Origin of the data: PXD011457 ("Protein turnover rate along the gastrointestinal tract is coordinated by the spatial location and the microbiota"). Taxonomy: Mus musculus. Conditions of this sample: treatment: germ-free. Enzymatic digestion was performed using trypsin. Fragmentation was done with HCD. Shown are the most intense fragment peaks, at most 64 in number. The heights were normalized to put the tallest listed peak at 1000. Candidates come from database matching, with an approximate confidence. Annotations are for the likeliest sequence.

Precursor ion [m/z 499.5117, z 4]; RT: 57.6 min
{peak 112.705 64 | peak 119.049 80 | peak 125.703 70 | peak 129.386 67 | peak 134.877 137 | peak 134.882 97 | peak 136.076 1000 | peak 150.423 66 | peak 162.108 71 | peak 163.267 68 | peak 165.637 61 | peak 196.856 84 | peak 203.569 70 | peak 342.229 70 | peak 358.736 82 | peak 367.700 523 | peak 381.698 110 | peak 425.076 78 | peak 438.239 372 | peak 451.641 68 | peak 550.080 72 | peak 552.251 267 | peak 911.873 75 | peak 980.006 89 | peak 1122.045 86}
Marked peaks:
136.076,imm Y
381.698,b6^2
438.239,b7^2
552.251,b4
Possible sequences:
#1 REEHPLLYLYYEELK: low